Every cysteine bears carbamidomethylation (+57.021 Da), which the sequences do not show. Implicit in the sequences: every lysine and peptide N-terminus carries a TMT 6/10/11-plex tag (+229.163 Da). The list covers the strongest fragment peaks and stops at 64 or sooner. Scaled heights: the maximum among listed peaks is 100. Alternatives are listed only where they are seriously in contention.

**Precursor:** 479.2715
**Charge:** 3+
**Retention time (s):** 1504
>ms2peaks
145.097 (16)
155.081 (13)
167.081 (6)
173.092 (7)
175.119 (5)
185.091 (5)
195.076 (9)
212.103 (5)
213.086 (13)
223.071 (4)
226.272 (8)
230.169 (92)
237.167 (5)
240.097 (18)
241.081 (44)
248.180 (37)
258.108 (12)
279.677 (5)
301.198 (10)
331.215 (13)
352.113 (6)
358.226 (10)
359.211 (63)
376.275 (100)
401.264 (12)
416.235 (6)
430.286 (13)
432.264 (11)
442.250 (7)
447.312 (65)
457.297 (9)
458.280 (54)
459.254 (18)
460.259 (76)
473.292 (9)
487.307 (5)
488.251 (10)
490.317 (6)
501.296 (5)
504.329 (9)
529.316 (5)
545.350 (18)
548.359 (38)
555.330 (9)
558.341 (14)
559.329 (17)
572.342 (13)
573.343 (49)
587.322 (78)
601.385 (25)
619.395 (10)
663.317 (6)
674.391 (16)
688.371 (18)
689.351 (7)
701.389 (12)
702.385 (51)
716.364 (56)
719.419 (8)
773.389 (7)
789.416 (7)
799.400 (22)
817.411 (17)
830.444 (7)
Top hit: EVEETATAK
Est. probability: 99%
Formula: C56[13C]8H108N12[15N]2O22
Calculated mass: 1434.7972 Da
Precursor mass error: -3.1 ppm
Intensity explained: 55%
Backbone bonds with an ion: 8 of 8
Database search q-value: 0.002
Order not shown by the fragments: none
Interpreted peaks: {"int. TA-CO": 145.097, "int. TA-H2O": 155.081, "int. TA": 173.092, "tag ion": 230.169, "y4-H2O^2": 301.198, "a1": 331.215, "b1": 359.211, "y1": 376.275, "a2": 430.286, "y2": 447.312, "b2": 458.280, "y3": 548.359, "a3": 559.329, "b3": 587.322, "y4-H2O": 601.385, "y4": 619.395, "a4": 688.371, "b4": 716.364, "a5": 789.416, "b5-H2O": 799.400, "b5": 817.411}

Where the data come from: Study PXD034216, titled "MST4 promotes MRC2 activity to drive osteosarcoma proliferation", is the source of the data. organism=Homo sapiens. Sample details: strain: SaOS-2; material: osteosarcoma cells; tmt mix: MST4 overexpression and empty vector control, three replicates each. The protein sample was treated with trypsin for digestion. The measurements used Orbitrap Fusion as the mass spectrometer and HCD for fragmentation.